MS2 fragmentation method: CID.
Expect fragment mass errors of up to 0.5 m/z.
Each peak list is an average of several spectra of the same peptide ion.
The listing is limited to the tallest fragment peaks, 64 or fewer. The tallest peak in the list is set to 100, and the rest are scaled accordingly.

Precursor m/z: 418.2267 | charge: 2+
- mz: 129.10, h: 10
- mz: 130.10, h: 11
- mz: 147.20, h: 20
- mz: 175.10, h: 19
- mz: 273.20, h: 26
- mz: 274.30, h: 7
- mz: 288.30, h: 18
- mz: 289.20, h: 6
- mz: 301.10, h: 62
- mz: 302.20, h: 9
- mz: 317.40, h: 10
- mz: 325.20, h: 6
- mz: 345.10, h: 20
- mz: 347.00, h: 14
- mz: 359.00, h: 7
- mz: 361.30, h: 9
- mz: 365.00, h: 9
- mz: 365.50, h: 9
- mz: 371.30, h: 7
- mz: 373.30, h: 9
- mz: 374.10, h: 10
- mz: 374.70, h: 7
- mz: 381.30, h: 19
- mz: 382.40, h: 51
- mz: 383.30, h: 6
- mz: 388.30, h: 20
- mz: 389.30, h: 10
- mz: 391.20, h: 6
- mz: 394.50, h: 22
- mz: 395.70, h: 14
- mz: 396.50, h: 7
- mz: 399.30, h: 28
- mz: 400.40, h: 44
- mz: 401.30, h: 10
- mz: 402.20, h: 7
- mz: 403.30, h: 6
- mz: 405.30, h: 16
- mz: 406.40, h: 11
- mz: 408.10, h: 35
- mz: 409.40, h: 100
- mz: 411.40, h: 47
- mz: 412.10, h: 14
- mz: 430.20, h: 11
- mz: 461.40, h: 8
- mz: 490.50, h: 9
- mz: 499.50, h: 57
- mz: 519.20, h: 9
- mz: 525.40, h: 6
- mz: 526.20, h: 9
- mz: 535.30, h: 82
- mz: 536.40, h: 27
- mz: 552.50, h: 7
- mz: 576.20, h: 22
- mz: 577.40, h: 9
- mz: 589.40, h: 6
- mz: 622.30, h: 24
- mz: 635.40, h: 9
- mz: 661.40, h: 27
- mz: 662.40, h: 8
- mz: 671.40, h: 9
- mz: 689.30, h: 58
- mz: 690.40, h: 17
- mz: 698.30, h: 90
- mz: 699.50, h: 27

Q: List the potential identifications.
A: HYFAGIK - 99%

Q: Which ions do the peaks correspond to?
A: y1-H2O (129.10), y1-NH3 (130.10), y1 (147.20), a2 (273.20), b2 (301.10), y4-NH3 (371.30), y4 (388.30), precursor-H2O(2+) (409.40), b3-H2O (430.20), b4 (519.20), y5 (535.30), y5 isotope (536.40), b5 (576.20), b6-H2O (671.40), b6 (689.30), b6 isotope (690.40), y6 (698.30)

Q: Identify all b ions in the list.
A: b2, b4, b5 and b6.

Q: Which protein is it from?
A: Pyruvyl transferase 1 (pvg1, Q9UT27), residues 85 to 91.

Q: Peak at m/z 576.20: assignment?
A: For m/z 576.20, the assignment is b5: the first 5 residues (HYFAG), charge 1+.